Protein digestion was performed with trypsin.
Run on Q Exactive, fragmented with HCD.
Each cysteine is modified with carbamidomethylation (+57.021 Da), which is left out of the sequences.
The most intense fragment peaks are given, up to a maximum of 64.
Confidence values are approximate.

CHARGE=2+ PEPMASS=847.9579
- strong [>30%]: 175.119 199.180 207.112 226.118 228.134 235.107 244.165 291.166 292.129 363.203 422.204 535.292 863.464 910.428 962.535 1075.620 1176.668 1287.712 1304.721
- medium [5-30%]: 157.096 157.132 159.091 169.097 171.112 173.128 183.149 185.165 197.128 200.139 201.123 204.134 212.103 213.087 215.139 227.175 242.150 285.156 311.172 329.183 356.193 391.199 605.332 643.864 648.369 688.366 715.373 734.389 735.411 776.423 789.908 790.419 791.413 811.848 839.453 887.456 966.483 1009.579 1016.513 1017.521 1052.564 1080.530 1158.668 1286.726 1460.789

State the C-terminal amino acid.
Lysine (K).

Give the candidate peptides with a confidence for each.
YAGVQTLVSQILMSGK
Match confidence: firm, 99%

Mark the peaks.
157.096 [GV internal], 197.128 [TL-H2O internal], 199.180 [IL-CO internal], 200.139 [VQ-CO internal], 204.134 [y2], 207.112 [a2], 215.139 [TL internal], 227.175 [IL internal], 228.134 [VQ internal], 235.107 [b2], 242.150 [QI internal], 285.156 [GVQ internal], 291.166 [y3], 292.129 [b3], 311.172 [VQT-H2O internal], 329.183 [VQT internal], 356.193 [AGVQ internal], 363.203 [a4], 391.199 [b4], 422.204 [y4], 535.292 [y5], 643.864 [y12-H2O^2+], 648.369 [y6], 715.373 [b7-H2O], 776.423 [y7], 839.453 [precursor-NH3^2+], 863.464 [y8], 962.535 [y9], 1075.620 [y10], 1158.668 [y11-H2O], 1176.668 [y11], 1286.726 [y12-H2O], 1287.712 [y12-NH3], 1304.721 [y12], 1460.789 [y14]

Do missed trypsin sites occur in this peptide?
No missed cleavages.

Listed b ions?
b2, b3 and b4.

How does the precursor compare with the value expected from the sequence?
From the calculated m/z, 847.9609, an error of -3.6 ppm follows.